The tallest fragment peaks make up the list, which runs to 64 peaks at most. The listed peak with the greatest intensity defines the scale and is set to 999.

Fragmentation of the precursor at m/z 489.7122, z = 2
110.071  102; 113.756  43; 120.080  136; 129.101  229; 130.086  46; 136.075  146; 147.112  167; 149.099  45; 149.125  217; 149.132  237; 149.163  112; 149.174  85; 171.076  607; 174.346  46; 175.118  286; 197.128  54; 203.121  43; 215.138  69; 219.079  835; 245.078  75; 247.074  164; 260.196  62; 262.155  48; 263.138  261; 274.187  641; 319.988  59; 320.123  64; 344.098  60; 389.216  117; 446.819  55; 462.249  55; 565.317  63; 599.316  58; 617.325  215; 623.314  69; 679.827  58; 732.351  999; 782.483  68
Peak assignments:
mz,ion
175.118,y1
274.187,y2
389.216,y3
617.325,y5
732.351,y6
247.074,b2
599.316,y5-H2O
219.079,a2
245.078,int. DE
Rank 1: DMDEVDVR
Confidence in the match: confident
Alternative assignments: none
Modifications: none
Chemical formula: C38H63N11O17S
Matched intensity: 51%
Bond coverage: 5 of 7
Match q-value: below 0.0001
Protein's organism: Homo sapiens

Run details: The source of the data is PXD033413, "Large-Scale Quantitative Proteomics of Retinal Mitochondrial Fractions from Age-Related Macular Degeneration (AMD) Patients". Species: Homo sapiens. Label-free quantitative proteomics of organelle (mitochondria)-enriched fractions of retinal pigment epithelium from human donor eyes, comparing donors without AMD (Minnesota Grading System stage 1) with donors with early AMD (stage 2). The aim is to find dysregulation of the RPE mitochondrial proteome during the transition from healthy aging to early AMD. Recorded for this sample: material: retinal pigment epithelium, organelle-enriched fraction; clinical group: early AMD (Minnesota Grading System stage 2). Protease used: trypsin. Acquired on Orbitrap Fusion Lumos.